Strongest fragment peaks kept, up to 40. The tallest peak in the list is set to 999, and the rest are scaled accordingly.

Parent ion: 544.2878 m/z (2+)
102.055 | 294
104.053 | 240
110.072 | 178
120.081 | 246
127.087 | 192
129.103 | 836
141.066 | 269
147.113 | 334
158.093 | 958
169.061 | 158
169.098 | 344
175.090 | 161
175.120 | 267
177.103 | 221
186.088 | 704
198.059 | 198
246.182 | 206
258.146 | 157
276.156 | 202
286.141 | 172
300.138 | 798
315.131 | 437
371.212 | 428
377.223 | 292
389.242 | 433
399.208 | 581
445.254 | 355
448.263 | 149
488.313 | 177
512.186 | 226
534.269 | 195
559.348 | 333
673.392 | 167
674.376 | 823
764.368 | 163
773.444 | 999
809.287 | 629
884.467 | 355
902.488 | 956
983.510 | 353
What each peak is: imm E at 102.06; y1-H2O at 129.10; y1 at 147.11; a2 at 158.09; b2-NH3 at 169.06; b2 at 186.09; y2-H2O at 258.15; y2 at 276.16; int. VDA at 286.14; b3 at 315.13; y3 at 389.24; y4 at 488.31; y5 at 559.35; y6 at 674.38; y7 at 773.44; y8 at 902.49
Sequences that fit: {"NAEVDAVLEK": 0.99}
Elemental formula: C46H78N12O18
Calculated monoisotopic mass: 1086.5557 Da
Share of listed intensity explained: 53%
Bond coverage: 8 of 9
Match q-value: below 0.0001
Protein: Oligopeptide-binding protein, putative (DVU_2084, Q72AB3)
Observed mass: 1086.561 Da
Stretches of unproven order: N1-A2

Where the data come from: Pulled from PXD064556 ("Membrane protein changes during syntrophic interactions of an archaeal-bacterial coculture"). Organisms in this study: Nitratidesulfovibrio vulgaris str. Hildenborough and Methanococcus maripaludis S2. The sample: material: whole cells; medium: CCMA medium, anaerobic, 37 °C; time: stationary phase. Enzyme: trypsin. Acquired on Orbitrap Exploris 480 with HCD.